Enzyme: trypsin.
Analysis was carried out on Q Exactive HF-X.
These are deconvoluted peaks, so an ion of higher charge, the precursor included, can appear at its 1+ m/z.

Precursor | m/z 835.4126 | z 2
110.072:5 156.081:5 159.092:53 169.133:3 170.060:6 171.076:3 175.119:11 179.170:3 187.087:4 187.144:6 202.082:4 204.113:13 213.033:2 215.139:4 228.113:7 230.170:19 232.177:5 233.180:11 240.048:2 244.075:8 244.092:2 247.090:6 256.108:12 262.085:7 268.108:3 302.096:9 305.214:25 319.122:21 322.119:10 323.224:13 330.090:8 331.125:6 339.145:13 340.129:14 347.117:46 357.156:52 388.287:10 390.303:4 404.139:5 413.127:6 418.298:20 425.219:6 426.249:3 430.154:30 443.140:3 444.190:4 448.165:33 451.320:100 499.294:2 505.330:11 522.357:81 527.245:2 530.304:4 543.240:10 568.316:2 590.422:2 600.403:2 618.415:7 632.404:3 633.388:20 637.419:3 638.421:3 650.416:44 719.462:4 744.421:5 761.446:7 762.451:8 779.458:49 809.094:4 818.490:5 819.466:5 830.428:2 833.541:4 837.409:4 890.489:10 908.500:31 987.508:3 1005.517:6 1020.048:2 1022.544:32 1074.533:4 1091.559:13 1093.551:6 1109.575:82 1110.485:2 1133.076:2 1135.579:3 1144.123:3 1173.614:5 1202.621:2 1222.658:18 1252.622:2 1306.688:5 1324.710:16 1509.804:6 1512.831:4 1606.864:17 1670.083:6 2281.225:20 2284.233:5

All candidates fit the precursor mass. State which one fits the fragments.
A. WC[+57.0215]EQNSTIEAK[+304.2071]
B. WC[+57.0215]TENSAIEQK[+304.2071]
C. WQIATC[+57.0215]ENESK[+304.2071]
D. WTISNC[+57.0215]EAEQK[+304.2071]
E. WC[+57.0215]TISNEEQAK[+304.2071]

(E)
Count of matched b and y ions: 3 for A, 4 for B, 1 for C, 3 for D and 10 for E.

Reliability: high, 99%
Ions assigned: 159.092 (Imm-W), 187.144 (internal TI-CO), 202.082 (internal SN), 215.139 (internal TI), 244.075 (internal C[+57.0215]T-H2O), 244.092 (internal NE), 262.085 (internal C[+57.0215]T), 305.214 (intact tag), 319.122 (a2), 331.125 (internal SNE), 347.117 (b2), 430.154 (b3-H2O), 448.165 (b3), 451.320 (y1), 505.330 (y2-NH3), 522.357 (y2), 543.240 (b4-H2O), 632.404 (y3-H2O), 633.388 (y3-NH3), 650.416 (y3), 761.446 (y4-H2O), 779.458 (y4), 890.489 (y5-H2O), 908.500 (y5), 1005.517 (y6-NH3), 1022.544 (y6), 1091.559 (y7-H2O), 1109.575 (y7), 1222.658 (y8), 1306.688 (y9-NH3)